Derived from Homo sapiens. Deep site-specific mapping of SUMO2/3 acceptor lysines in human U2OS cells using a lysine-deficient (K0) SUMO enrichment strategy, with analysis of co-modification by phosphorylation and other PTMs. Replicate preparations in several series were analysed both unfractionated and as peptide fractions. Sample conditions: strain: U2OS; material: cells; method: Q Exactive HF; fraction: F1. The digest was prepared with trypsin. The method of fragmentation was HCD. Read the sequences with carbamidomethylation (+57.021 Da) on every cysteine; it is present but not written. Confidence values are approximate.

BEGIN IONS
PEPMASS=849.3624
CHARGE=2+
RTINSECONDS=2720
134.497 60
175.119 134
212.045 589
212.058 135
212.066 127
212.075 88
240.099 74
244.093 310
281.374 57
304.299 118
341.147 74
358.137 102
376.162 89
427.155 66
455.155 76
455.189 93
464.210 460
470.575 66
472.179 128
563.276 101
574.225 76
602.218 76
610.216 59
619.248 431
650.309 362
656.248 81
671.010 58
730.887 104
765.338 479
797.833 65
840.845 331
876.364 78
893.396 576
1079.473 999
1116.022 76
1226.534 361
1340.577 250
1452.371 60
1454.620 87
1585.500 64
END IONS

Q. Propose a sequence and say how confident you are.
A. NENNFWQDSVSSDR (very high)

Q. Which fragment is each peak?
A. {"y1": 175.119, "b2": 244.093, "b3": 358.137, "internal-NNF": 376.162, "b4-NH3": 455.155, "y4": 464.210, "b4": 472.179, "y5": 563.276, "b5-NH3": 602.218, "b5": 619.248, "y6": 650.309, "y7": 765.338, "parent-NH3++": 840.845, "y8-NH3": 876.364, "y8": 893.396, "y9": 1079.473, "y10": 1226.534, "y11": 1340.577, "y12": 1454.620}

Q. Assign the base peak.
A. Identity of m/z 1079.473: y9 - the last 9 residues (WQDSVSSDR), charge 1+.